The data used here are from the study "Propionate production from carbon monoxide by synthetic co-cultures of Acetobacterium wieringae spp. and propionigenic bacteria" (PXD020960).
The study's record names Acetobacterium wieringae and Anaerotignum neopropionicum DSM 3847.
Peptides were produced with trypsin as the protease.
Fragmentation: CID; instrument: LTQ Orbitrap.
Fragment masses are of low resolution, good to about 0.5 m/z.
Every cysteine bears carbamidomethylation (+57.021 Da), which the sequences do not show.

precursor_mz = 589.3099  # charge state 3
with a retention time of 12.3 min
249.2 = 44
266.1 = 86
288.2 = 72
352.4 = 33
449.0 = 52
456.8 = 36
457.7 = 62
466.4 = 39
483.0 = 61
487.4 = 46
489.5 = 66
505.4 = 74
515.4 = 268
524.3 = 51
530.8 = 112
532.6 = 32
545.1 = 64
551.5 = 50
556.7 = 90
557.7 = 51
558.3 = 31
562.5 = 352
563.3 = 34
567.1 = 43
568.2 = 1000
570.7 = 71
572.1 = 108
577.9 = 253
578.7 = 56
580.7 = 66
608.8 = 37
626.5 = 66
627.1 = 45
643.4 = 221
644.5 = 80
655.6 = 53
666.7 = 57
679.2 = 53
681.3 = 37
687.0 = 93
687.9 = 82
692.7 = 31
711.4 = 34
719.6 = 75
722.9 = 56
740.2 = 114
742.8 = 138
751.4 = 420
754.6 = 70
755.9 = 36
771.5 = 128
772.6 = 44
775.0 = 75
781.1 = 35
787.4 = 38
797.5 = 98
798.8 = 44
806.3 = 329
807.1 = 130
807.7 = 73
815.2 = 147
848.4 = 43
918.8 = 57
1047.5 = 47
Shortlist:
* HQKPTQQM[Oxidation]QQGGIIR | very strong, 99%
Modifications: oxidation on M8 | Chemical formula: C73H124N26O23S | Calculated monoisotopic mass: 1764.9053 Da | Mass error: +1.4 ppm | Bond coverage: 8 of 14 | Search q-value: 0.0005 | From protein: Large ribosomal subunit protein uL24 (rplX, A0A1F2PKF2) | Protein positions: 44-58 | Organism: Acetobacterium wieringae | Measured neutral mass: 1764.908 Da | Order taken from the database: P4-Q7, G11-I13, I14-R15
Annotation:
288.2 y2
515.4 y5
643.4 y6
771.5 y7
687.0 y12(2+)
751.4 y13(2+)
815.2 y14(2+)
266.1 b2
848.4 b7
562.5 b9(2+)
740.2 b13(2+)
644.5 y6 isotope
772.6 y7 isotope